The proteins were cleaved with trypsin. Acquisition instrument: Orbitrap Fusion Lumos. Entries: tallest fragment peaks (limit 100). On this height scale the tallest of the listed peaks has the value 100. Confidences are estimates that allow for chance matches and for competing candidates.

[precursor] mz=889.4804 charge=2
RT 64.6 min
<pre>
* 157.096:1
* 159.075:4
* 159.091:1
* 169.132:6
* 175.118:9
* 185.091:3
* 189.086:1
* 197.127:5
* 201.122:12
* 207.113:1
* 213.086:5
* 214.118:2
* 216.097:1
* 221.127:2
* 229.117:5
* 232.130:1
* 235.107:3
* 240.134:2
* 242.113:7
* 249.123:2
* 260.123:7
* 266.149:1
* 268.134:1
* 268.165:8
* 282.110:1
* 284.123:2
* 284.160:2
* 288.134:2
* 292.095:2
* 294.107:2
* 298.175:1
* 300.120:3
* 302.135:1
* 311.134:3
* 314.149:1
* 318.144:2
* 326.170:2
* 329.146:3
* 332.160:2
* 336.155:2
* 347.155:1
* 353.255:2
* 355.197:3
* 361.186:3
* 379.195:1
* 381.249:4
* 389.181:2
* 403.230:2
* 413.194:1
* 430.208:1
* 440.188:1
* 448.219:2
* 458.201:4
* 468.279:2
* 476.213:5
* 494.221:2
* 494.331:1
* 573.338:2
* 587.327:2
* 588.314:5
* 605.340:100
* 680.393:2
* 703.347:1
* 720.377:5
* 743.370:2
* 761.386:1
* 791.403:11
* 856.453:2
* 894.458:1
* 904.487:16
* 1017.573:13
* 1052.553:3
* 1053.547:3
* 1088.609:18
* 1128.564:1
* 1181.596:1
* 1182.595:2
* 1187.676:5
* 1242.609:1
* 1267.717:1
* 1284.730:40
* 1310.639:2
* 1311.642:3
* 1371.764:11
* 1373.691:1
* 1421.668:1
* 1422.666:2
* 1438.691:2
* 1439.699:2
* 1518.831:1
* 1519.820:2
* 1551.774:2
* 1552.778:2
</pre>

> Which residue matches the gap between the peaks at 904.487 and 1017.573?
The observed gap, 113.086, agrees with the residue mass of leucine or isoleucine (L/I), 113.084.

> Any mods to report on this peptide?
Nope.

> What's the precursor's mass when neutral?
The m/z less the proton mass (1.00728), all multiplied by 2, is 1776.946 Da.

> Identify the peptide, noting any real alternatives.
TGTFSPVALLADPSFVR
Confidence: 99%
Other contenders: none in contention

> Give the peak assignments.
y1 175.118; y5 605.340; y7 791.403; y8 904.487; y9 1017.573; y10 1088.609; y11 1187.676; y12 1284.730; y13 1371.764; y14 1518.831; b2 159.075; b3 260.123; b5 494.221; b8 761.386; y5-H2O 587.327; y5-NH3 588.314; y6-NH3 703.347; b3-H2O 242.113; b4-H2O 389.181; b5-H2O 476.213; b8-H2O 743.370; b9-H2O 856.453; a3 232.130; int(SP-CO) 157.096; int(PV-CO) 169.132; int(SP) 185.091; int(PV) 197.127; int(FS-CO) 207.113; int(DP) 213.086; int(TF-CO) 221.127; int(FS) 235.107; int(TF) 249.123; int(SPV-H2O) 266.149; int(PVA) 268.165; int(DPS-H2O) 282.110; int(ADP) 284.123; int(SPV) 284.160; int(DPS) 300.120; int(FSP-H2O) 314.149; int(TFS-H2O) 318.144; int(FSP) 332.160; int(TFS) 336.155; int(SPVA) 355.197; int(PVAL) 381.249; int(PVALL) 494.331

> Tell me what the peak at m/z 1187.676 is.
The ion at m/z 1187.676 is y11, corresponding to the last 11 residues (VALLADPSFVR), charge 1+.

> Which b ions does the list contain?
b2, b3, b5 and b8.

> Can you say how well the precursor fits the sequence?
Theoretical m/z 889.4778; mass error +2.9 ppm.

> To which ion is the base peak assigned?
The peak at m/z 605.340 belongs to y5, i.e. the last 5 residues (PSFVR), charge 1+.